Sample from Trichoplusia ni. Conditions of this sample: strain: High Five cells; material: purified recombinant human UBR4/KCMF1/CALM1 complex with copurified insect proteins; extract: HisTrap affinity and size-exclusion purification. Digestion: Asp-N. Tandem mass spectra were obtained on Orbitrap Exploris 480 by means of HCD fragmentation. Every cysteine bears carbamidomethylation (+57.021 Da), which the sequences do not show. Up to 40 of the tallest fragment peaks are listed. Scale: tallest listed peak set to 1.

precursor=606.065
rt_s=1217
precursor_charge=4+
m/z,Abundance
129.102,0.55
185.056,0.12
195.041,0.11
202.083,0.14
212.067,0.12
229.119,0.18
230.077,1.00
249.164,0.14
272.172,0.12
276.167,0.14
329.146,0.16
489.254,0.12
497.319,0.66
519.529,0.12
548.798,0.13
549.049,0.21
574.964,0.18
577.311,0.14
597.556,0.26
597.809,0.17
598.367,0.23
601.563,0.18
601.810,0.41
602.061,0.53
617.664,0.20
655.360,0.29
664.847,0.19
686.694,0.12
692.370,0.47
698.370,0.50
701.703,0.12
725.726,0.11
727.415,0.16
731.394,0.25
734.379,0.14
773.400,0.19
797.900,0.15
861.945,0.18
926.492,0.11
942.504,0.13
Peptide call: DNVEIKKEHEEKSQETPKPR (99%)
Elemental formula: C102H169N31O37; From protein: Venom dipeptidyl peptidase 4 (LOC113501552, A0A7E5WD01); Residues: 564-583; Organism: Trichoplusia ni; Neutral mass: 2420.231 Da; Stretches of unproven order: E10-K12, S13-Q14, P17-K18, P19-R20
Ions assigned: a2 (202.08) | b2-H2O (212.07) | internal VE (229.12) | b2 (230.08) | y4(2+) (249.16) | y2 (272.17) | b3 (329.15) | y12(3+) (489.25) | y4 (497.32) | y18(4+) (548.80) | y18(4+)+i (549.05) | y14(3+) (574.96) | y19(4+) (577.31) | y5 (598.37) | p-H2O(4+) (601.56) | p-NH3(4+) (601.81) | p-NH3(4+)+i (602.06) | y15(3+) (617.66) | y16(3+) (655.36) | y11(2+) (664.85) | y17(3+) (698.37) | y6 (727.42) | y18(3+) (731.39) | y13(2+) (797.90) | y14(2+) (861.95) | y8 (942.50)